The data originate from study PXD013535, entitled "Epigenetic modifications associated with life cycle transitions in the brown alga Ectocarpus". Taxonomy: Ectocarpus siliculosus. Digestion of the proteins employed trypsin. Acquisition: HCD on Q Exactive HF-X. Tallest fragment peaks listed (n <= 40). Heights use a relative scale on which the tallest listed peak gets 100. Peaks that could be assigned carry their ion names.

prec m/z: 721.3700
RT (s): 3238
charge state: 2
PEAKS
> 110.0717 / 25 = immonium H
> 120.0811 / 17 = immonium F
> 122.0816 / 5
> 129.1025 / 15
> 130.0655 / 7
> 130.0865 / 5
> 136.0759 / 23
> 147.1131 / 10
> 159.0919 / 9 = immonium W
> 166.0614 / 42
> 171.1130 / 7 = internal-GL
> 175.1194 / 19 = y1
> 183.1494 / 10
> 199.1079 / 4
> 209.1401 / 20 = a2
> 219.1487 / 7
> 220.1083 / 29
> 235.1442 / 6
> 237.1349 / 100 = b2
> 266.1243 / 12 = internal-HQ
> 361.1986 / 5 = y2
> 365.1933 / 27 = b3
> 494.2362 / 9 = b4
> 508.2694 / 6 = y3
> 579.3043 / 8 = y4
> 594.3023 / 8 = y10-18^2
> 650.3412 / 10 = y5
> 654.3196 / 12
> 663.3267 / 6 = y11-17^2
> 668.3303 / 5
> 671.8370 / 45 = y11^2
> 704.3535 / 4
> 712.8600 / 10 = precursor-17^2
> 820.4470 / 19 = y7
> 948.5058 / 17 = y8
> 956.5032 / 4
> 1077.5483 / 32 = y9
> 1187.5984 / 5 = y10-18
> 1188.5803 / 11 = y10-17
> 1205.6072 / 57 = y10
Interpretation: VHQEQGLAAFWR, very high
PTMs: none
Monoisotopic mass: 1440.7262 Da
Protein: ADP/ATP translocase (Esi_0211_0009, D7FR66)
Observed mass: 1440.725 Da